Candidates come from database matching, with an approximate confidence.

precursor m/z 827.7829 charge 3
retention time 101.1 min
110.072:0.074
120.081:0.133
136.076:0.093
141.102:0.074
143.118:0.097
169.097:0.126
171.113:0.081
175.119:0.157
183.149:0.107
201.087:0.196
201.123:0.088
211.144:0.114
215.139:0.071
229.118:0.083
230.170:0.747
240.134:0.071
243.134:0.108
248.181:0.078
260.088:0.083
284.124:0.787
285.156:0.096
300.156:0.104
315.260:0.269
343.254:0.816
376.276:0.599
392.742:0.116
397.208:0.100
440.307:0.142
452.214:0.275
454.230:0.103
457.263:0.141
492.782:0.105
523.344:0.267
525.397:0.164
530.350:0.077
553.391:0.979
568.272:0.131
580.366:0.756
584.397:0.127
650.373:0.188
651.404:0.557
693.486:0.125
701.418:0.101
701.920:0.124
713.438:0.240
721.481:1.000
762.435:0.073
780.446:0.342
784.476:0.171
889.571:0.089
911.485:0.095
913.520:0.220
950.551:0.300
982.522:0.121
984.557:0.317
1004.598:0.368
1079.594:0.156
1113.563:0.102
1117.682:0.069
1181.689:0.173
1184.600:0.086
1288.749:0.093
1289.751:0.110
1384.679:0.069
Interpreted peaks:
m/z 175.119: y1 +R
m/z 650.373: y6
m/z 911.485: y8 +NF
m/z 982.522: y9 +A
m/z 1113.563: y10 +M
m/z 1184.600: y11 +A
m/z 1384.679: y13 +AE
m/z 343.254: b1 +(tmt)-L
m/z 584.397: b4 +AGI
m/z 713.438: b5 +E
m/z 784.476: b6 +A
m/z 913.520: b7 +E
m/z 984.557: b8 +A
m/z 315.260: a1
m/z 300.156: int(GIE)
m/z 110.072: imm(H)
m/z 120.081: imm(F)
m/z 230.170: tag ion
Ranking:
1. (tmt)-LAGIEAEAIAEAMANFPGIAHR (prob. 90%)
Bond coverage: 13 of 21
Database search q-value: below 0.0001
Protein match: UDP-N-acetylmuramoylalanine--D-glutamate ligase (murD, Q31MM2)
Protein positions: 300-321
Species: Synechococcus elongatus
Precursor neutral mass: 2480.327 Da
Residues whose order the peaks leave open: A2-I4, A10-E11, N15-F16, P17-H21

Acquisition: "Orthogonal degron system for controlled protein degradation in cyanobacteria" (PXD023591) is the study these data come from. Sample organism: Synechococcus elongatus PCC 7942 = FACHB-805. The study installs and optimizes an orthogonal degron system for inducible, controlled protein degradation in the cyanobacterium Synechococcus elongatus PCC 7942. Proteome-wide effects were assessed by TMT-labelled quantitative proteomics comparing uninduced cultures with cultures induced for 2 h and 4 h, three replicates each, all multiplexed in one run. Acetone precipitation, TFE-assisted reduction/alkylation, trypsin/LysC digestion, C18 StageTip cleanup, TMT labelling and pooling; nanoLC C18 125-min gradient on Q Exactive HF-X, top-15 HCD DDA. The sample: strain: PCC 7942; method: TMT labelling, nanoLC-MS/MS Q Exactive HF-X, HCD DDA; mixed conditions: uninduced, 2 h induced, 4 h induced degron system (3 replicates each). Protein cleavage by trypsin.